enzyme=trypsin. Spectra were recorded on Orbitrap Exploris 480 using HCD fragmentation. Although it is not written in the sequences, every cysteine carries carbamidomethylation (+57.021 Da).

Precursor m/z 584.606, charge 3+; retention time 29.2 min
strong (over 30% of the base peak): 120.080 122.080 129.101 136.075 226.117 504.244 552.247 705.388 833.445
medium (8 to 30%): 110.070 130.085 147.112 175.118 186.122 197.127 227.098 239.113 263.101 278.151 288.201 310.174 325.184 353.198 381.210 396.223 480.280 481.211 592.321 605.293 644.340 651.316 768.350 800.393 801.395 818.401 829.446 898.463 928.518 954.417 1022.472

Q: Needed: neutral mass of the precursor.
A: (m/z − 1.00728) × 3 = 1750.796 Da.

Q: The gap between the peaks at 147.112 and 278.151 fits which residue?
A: The gap equals 131.039 and corresponds to methionine (M), which has a residue mass of 131.040.

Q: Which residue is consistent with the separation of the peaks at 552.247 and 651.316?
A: Gap of 99.069 observed, consistent with residue mass 99.068 for valine (V).

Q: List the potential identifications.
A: THNQAVFDAYTPEMK
Match probability: 0.99

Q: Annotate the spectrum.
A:
120.080  imm. F
136.075  imm. Y
129.101  y1-H2O+
504.244  y4+
552.247  b5+
147.112  y1+
651.316  b6+
263.101  internal FD
110.070  imm. H
605.293  y5+
130.085  y1-NH3+
239.113  b2+
278.151  y2+
481.211  b4+
768.350  y6+
954.417  y8+

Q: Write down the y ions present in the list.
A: y1, y2, y4, y5, y6 and y8.

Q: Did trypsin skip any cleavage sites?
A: No missed sites.

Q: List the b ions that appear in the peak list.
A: b2, b4, b5 and b6.